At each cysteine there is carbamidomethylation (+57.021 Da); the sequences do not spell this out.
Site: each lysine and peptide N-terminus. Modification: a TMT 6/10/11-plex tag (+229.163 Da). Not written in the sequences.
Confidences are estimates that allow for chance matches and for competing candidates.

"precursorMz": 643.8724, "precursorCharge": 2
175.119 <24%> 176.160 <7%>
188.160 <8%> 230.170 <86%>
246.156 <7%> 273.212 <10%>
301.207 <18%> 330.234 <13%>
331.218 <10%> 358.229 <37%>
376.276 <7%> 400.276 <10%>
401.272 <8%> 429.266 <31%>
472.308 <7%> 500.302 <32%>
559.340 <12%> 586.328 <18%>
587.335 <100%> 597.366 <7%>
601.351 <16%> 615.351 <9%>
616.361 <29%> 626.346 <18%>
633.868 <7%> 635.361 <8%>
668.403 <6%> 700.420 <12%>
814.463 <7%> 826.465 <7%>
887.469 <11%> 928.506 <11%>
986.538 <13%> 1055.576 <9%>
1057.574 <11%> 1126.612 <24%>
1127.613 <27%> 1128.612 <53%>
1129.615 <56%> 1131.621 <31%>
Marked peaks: y1 at 175.119 | whole tag at 230.170 | y2 at 246.156 | a1 at 273.212 | b1 at 301.207 | b2 at 400.276 | b4 at 601.351 | prec-17^2 at 635.361 | b5 at 700.420 | b6 at 814.463 | y8 at 887.469 | b7 at 928.506 | y9 at 986.538
Peptide call: AVSNVNNLAR
Probability correct: 99%
Formula: C51[13C]4H96N17[15N]O17; Precursor mass error: -0.2 ppm; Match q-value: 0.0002; Precursor neutral mass: 1285.730 Da

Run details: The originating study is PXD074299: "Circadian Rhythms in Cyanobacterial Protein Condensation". The analysed material came from Synechococcus elongatus PCC 7942 = FACHB-805. The sample: strain: PCC 7942; time: dusk; extract: insoluble pellet fraction. The protease here was trypsin. Run on Orbitrap Fusion Lumos, fragmented with HCD.